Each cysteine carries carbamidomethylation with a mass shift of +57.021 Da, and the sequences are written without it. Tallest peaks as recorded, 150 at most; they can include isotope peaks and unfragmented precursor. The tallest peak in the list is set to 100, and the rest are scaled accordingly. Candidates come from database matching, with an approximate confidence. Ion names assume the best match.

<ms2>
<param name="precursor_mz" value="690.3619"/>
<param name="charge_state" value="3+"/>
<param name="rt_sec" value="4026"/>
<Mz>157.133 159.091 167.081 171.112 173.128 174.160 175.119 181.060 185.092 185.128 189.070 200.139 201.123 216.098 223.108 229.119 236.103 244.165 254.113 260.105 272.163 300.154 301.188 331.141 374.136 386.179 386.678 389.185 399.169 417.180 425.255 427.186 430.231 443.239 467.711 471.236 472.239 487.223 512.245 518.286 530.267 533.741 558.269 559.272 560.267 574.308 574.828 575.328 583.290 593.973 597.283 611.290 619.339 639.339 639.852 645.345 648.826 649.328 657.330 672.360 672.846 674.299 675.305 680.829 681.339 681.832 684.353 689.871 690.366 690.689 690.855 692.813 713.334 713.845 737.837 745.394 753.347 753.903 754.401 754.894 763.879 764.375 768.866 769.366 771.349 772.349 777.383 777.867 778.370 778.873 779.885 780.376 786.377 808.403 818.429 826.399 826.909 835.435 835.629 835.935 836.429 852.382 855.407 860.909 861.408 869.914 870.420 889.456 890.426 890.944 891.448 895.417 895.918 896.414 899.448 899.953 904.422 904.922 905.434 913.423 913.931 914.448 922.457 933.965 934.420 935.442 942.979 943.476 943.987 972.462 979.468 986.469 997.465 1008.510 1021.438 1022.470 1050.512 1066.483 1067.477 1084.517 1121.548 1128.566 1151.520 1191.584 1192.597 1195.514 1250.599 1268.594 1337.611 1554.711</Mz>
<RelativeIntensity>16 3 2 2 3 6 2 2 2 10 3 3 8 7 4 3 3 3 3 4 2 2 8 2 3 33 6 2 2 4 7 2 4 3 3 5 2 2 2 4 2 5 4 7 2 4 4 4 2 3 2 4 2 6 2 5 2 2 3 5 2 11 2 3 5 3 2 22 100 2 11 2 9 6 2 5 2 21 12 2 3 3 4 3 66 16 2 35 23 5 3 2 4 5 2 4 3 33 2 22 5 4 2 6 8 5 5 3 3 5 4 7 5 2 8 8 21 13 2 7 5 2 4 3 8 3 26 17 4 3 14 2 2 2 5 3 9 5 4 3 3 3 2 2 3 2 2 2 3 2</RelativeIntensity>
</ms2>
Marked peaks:
* 157.133 = a2
* 175.119 = y1
* 185.128 = b2
* 244.165 = a3
* 272.163 = b3
* 300.154 = ELG internal
* 425.255 = y8^2
* 472.239 = QTEL internal
* 518.286 = y10^2
* 574.828 = y11^2
* 575.328 = y11^2 13C
* 684.353 = precursor-H2O^3
* 690.366 = precursor^3
* 745.394 = y14-NH3^2
* 753.903 = y14^2
* 754.401 = y14^2 13C
* 777.383 = b14-NH3^2
* 835.435 = y15^2
* 835.935 = y15^2 13C
* 836.429 = y15^2 13C2
* 890.944 = b17-NH3^2
* 891.448 = b17-NH3^2 13C
* 933.965 = y17-H2O^2
* 942.979 = y17^2
* 943.476 = y17^2 13C
Best hit: ALSQYQTELGEPRPGLGPR
Confidence in the match: near certain
Not ruled out: none
Modified residues: none
Calculated monoisotopic mass: 2068.0702 Da
Mass error: -3.0 ppm
Cleavages seen: 8 of 18
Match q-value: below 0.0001
Stretches of unproven order: A1-L2, Q6-E8, G10-E11, P12-P18
Apparently also in the isolation window: GLYHSVEWRPAEEPSSYPDEEGPK, charge 4, m/z 690.57; its peaks: b2 171.112, y3 301.188, y4 430.231, b4 471.236, b5 558.269, y5 559.272, b6 657.330, y6 674.299, y7 771.349, b7 786.377, y9 1021.438

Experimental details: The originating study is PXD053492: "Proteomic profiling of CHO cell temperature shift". The analysed material came from Cricetulus griseus. Proteolysis was carried out with trypsin. The mass spectrometer used was Orbitrap Eclipse, with HCD as the fragmentation method.